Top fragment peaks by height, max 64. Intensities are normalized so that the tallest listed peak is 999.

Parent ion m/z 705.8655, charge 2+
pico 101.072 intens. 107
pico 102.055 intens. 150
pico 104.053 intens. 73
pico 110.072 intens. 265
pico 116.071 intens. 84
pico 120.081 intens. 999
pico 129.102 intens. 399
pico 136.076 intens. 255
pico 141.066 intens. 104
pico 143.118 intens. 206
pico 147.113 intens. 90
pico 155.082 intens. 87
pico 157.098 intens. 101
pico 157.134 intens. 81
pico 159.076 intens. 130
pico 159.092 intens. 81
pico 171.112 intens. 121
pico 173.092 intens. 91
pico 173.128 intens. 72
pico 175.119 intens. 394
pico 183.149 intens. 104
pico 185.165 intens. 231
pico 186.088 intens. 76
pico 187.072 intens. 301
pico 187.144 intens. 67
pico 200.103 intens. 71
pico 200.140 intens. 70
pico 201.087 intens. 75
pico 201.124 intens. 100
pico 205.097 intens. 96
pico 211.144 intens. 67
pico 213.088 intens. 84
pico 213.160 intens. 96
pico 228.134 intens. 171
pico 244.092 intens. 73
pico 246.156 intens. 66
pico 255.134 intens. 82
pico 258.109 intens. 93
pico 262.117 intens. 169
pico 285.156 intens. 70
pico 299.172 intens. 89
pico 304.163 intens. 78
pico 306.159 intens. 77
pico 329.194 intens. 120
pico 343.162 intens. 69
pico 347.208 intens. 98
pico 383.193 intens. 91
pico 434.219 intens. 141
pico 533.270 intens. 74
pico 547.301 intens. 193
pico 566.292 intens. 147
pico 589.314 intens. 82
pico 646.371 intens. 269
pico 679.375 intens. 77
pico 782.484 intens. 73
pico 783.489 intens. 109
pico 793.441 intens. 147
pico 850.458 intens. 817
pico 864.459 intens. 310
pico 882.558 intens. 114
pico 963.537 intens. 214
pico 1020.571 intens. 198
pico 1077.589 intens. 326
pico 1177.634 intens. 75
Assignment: GEFGGLGFVIQMR
ID confidence: very strong
PTMs: none
Share of listed intensity explained: 57%
Bond coverage: 11 of 12
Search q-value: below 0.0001
From protein: Carboxyl-terminal protease family protein (MXAN_5808, Q1D078)
Organism: Myxococcus xanthus
Precursor neutral mass: 1409.716 Da
Peak assignments:
immonium F: 120.08
y7: 850.46
y1: 175.12
y10: 1077.59
b2: 187.07
y5: 646.37
internal VI-CO: 185.17
y8: 963.54
internal GL-CO: 143.12
y9: 1020.57
y4: 547.30
internal GGL: 228.13
internal FGG: 262.12
immonium E: 102.06
y6: 793.44
y3: 434.22
a2: 159.08
internal GL: 171.11
immonium Q: 101.07
internal VI: 213.16
internal FG: 205.10
y2: 306.16
immonium M: 104.05
internal GGLG: 285.16

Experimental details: Organism: Myxococcus xanthus DK 1622. Conditions of this sample: strain: DK1622 derivative. The proteins underwent trypsin digestion. The instrument in this experiment was Q Exactive.